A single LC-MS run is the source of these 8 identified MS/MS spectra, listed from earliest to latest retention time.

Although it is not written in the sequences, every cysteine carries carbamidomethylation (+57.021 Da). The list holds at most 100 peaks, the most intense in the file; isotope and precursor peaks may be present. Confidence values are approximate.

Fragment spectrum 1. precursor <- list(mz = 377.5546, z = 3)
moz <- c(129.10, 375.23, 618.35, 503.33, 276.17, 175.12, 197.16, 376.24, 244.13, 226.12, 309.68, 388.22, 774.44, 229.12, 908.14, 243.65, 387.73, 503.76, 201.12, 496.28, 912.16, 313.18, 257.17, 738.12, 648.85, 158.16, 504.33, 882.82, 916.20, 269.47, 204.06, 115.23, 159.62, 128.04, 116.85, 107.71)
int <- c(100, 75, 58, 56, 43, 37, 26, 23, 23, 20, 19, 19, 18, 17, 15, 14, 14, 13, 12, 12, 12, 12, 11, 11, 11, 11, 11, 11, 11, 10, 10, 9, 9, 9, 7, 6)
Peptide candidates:
1. KIDGVDKVTR (98%)
Intensity explained: 56%; Cleavages seen: 6 of 9; Protein: (P)ppGpp synthetase I, SpoT/RelA (Fjoh_2223, A5FHR5); Observed mass: 1129.642 Da; Residues whose order the peaks leave open: K1-D3, G4-V5
Ions assigned:
175.12 → y1
201.12 → int VT
229.12 → int ID
243.65 → y4-NH3++
244.13 → int DK
276.17 → y2
309.68 → y5++
375.23 → y3
376.24 → y3 isotope
387.73 → y7++
496.28 → b5-NH3
503.33 → y4
504.33 → y4 isotope
618.35 → y5
774.44 → y7

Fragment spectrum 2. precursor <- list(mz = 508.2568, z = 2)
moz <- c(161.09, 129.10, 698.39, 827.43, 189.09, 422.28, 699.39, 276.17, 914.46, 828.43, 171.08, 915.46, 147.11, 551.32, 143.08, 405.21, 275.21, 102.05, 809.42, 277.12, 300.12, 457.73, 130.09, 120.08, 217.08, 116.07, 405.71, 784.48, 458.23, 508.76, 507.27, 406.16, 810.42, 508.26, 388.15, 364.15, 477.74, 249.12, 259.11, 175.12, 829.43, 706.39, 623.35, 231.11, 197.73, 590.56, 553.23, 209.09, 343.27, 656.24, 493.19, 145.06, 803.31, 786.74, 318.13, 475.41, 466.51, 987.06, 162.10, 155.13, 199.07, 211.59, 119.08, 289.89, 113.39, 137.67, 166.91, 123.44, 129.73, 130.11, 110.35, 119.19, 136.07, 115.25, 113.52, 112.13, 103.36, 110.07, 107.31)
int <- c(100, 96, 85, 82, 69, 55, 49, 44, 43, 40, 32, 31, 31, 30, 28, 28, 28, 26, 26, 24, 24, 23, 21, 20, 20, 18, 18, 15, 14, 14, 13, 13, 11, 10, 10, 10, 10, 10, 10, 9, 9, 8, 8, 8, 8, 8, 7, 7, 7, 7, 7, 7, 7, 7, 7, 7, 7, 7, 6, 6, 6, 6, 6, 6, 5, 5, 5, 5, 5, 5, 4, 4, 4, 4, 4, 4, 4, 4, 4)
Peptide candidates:
1. TSEFEFKK (99%)
Intensity explained: 80%; Cleavages seen: 7 of 7; Protein: ATPase associated with various cellular activities, AAA_3 (Fjoh_2229, A5FHS1); Observed mass: 1014.499 Da; Residues whose order the peaks leave open: none
Ions assigned:
102.05 → imm E
120.08 → imm F
129.10 → y1-H2O
130.09 → y1-NH3
130.11 → y1-H2O isotope
147.11 → y1
161.09 → a2
162.10 → a2 isotope
171.08 → b2-H2O
189.09 → b2
199.07 → int SE-H2O
217.08 → int SE
249.12 → int EF-CO
259.11 → int EF-H2O
275.21 → y2
276.17 → int FK
277.12 → int EF
300.12 → b3-H2O
318.13 → b3
364.15 → int SEF
388.15 → int EFE-H2O
405.21 → y6-H2O++
405.71 → y6-H2O++ isotope
406.16 → int EFE
422.28 → y3
457.73 → y7++
458.23 → y7++ isotope
493.19 → int SEFE
508.26 → parent++
551.32 → y4
553.23 → int EFEF
698.39 → y5
699.39 → y5 isotope
809.42 → y6-H2O
810.42 → y6-H2O isotope
827.43 → y6
828.43 → y6 isotope
829.43 → y6 2nd isotope
914.46 → y7
915.46 → y7 isotope

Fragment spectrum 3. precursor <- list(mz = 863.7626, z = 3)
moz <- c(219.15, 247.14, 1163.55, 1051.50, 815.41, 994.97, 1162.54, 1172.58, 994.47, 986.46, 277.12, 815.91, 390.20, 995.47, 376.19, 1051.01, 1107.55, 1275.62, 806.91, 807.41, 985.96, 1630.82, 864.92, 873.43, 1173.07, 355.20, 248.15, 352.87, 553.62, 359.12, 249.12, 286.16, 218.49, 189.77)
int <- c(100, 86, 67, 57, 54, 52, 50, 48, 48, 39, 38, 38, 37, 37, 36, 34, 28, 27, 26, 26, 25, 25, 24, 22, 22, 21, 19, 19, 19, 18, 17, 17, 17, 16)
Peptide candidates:
1. VFELLDENPEKINSNSNQNKEK (90%)
Intensity explained: 75%; Cleavages seen: 7 of 21; Protein: ABC transporter related (Fjoh_2815, A5FG40); Observed mass: 2588.266 Da; Residues whose order the peaks leave open: V1-F2, D6-N8, P9-K11, N13-K22
Ions assigned:
219.15 → a2
247.14 → b2
248.15 → b2 isotope
249.12 → int FE-CO
277.12 → int FE
355.20 → int PEK
376.19 → b3
390.20 → int FEL
815.41 → y14++
815.91 → y14++ isotope
985.96 → y17-NH3++
986.46 → y17-NH3++ isotope
994.47 → y17++
994.97 → y17++ isotope
995.47 → y17++ 2nd isotope
1051.01 → y18++
1051.50 → y18++ isotope
1107.55 → y19++
1162.54 → y10
1163.55 → y20-NH3++
1275.62 → y11

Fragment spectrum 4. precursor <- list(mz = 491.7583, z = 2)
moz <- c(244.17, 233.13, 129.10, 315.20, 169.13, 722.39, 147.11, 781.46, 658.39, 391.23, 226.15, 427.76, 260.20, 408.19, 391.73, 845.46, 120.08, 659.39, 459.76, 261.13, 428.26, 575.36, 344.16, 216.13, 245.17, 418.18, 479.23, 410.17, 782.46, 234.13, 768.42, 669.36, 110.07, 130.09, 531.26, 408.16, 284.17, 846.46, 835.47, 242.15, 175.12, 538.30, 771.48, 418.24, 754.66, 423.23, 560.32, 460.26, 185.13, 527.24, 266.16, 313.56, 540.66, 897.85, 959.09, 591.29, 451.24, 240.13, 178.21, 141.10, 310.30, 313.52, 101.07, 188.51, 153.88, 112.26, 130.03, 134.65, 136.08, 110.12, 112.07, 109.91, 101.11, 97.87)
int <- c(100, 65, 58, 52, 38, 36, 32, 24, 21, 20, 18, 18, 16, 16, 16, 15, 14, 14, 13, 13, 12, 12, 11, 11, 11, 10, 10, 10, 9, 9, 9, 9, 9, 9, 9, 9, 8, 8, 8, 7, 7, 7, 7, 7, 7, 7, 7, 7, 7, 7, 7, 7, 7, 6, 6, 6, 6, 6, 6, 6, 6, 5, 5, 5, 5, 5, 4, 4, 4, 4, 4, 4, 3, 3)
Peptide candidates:
1. M(+15.99)IM(+15.99)FIAPK (99%)
Intensity explained: 56%; Cleavages seen: 6 of 7; Protein: Translation initiation factor IF-3 (Fjoh_0025, A5FP02); Observed mass: 981.502 Da; Residues whose order the peaks leave open: F4-I5
Ions assigned:
101.11 → imm K
120.08 → imm F
129.10 → y1-H2O
130.09 → y1-NH3
147.11 → y1
226.15 → y2-H2O
233.13 → a2
234.13 → a2 isotope
244.17 → y2
245.17 → y2 isotope
261.13 → b2
315.20 → y3
344.16 → b3-CH4SO
408.16 → b3
408.19 → int IM(+15.99)F
418.24 → y7++
459.76 → parent-CH4SO++
460.26 → parent-CH4SO++ isotope
479.23 → int M(+15.99)FIA
575.36 → y5
658.39 → y6-CH4SO
659.39 → y6-CH4SO isotope
722.39 → y6
771.48 → y7-CH4SO
835.47 → y7

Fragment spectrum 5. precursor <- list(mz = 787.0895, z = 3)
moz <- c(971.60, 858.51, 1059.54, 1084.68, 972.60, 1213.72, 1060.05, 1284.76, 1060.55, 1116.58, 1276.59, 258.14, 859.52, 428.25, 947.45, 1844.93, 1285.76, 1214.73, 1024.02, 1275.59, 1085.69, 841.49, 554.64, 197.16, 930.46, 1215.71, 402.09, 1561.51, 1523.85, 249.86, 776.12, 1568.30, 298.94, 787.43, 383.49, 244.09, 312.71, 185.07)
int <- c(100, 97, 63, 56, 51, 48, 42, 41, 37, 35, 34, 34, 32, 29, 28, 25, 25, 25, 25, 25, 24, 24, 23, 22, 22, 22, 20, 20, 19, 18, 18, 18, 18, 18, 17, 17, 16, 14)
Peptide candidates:
1. KIADFNEEQAEIISNRIIQK (90%)
Intensity explained: 73%; Cleavages seen: 9 of 19; Protein: Glutamyl-tRNA reductase 1 (hemA1, A5FLE3); Observed mass: 2358.247 Da; Residues whose order the peaks leave open: K1-I2, F5-E8, S14-K20
Ions assigned:
244.09 → int NE
258.14 → y2-NH3
428.25 → b4
841.49 → y7-NH3
858.51 → y7
859.52 → y7 isotope
947.45 → b8
971.60 → y8
972.60 → y8 isotope
1024.02 → y17++
1059.54 → y18++
1060.05 → y18++ isotope
1060.55 → y18++ 2nd isotope
1084.68 → y9
1085.69 → y9 isotope
1213.72 → y10
1214.73 → y10 isotope
1275.59 → b11
1276.59 → b11 isotope
1284.76 → y11
1285.76 → y11 isotope
1523.85 → y13-H2O

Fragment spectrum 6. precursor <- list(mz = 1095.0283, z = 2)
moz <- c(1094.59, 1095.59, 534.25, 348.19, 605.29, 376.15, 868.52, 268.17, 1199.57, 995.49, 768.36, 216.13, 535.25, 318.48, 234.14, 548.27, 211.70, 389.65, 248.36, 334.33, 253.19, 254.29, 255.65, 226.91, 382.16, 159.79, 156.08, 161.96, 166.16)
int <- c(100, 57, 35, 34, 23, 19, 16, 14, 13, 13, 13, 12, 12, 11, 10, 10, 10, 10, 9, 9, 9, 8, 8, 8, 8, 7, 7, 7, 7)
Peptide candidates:
1. ATIM(+15.99)DLSNKGFNLYAGENSK (90%)
Intensity explained: 40%; Cleavages seen: 7 of 19; Protein: Electron transport protein SCO1/SenC (Fjoh_1663, A5FJC0); Observed mass: 2188.042 Da; Residues whose order the peaks leave open: A1-K9, G10-F11, N12-L13, G16-E17, S19-K20
Ions assigned:
216.13 → y2-H2O
234.14 → y2
268.17 → b3-H2O
348.19 → y3
376.15 → int IM(+15.99)D
534.25 → y5
535.25 → y5 isotope
605.29 → y6
768.36 → y7
995.49 → y9
1199.57 → y11

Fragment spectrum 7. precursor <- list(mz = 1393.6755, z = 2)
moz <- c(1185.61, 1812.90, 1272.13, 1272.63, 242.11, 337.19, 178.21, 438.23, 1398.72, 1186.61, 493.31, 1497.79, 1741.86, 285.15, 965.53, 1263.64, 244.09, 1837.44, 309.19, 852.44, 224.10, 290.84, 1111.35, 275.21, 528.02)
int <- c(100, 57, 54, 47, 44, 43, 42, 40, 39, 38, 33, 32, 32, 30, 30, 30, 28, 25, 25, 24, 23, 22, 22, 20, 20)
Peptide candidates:
1. NEPGSITFQADEVNVGYLETEAFKK (90%)
Intensity explained: 67%; Cleavages seen: 10 of 24; Protein: UDP-N-acetylglucosamine 1-carboxyvinyltransferase (murA, A5FNP8); Observed mass: 2785.336 Da; Residues whose order the peaks leave open: N1-E2, P3-Q9, D11-E12, N14-V15, G16-Y17, E19-E21, A22-F23
Ions assigned:
224.10 → int PGS-H2O
242.11 → int PGS
244.09 → b2
275.21 → y2
493.31 → y4
852.44 → y7
965.53 → y8
1185.61 → y10
1186.61 → y10 isotope
1272.13 → y23++
1272.63 → y23++ isotope
1398.72 → y12
1497.79 → y13
1741.86 → y15
1812.90 → y16

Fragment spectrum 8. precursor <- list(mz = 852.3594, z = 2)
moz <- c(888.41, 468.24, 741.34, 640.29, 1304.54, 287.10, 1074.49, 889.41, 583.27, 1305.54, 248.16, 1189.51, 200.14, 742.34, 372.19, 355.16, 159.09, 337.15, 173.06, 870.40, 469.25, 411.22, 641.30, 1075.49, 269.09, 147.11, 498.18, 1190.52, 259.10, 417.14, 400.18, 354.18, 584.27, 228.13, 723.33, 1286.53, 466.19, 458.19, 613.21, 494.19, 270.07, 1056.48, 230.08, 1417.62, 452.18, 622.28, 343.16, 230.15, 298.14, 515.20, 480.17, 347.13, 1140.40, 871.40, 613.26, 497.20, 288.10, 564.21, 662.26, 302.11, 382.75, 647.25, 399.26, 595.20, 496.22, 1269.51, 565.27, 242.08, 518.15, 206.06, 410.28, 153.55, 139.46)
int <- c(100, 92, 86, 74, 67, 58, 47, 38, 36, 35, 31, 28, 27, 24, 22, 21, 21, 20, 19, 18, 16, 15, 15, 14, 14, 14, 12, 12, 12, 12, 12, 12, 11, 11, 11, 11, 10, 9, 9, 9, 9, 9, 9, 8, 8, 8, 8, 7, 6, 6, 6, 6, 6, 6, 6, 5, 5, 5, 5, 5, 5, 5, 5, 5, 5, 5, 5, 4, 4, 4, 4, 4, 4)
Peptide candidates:
1. GDNIDDWFTGDGYTK (99%)
Intensity explained: 87%; Cleavages seen: 13 of 14; Protein: GldM (gldM, A5FIT0); Observed mass: 1702.704 Da; Residues whose order the peaks leave open: G1-D2
Ions assigned:
147.11 → y1
159.09 → imm W
173.06 → b2
200.14 → int NI-CO
228.13 → int NI
230.08 → int DN
230.15 → y2-H2O
248.16 → y2
259.10 → a3
269.09 → b3-H2O
270.07 → b3-NH3
287.10 → b3
288.10 → b3 isotope
302.11 → int DW
343.16 → int DNI
372.19 → a4
400.18 → b4
411.22 → y3
417.14 → int DDW
458.19 → int DNID
468.24 → y4
469.25 → y4 isotope
497.20 → b5-H2O
498.18 → b5-NH3
515.20 → b5
564.21 → int DDWF
565.27 → y5-H2O
583.27 → y5
584.27 → y5 isotope
613.21 → b6-NH3
622.28 → y6-H2O
640.29 → y6
641.30 → y6 isotope
723.33 → y7-H2O
741.34 → y7
742.34 → y7 isotope
870.40 → y8-H2O
871.40 → y8-H2O isotope
888.41 → y8
889.41 → y8 isotope
1056.48 → y9-H2O
1074.49 → y9
1075.49 → y9 isotope
1189.51 → y10
1190.52 → y10 isotope
1286.53 → y11-H2O
1304.54 → y11
1305.54 → y11 isotope
1417.62 → y12

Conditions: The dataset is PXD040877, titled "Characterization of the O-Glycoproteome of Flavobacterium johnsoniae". The specimen is from Flavobacterium johnsoniae UW101. The sample: strain: UW101; extract: SDS-PAGE gel bands, trypsin digest. Proteolytic enzyme: trypsin. Data acquired on Orbitrap Fusion Lumos.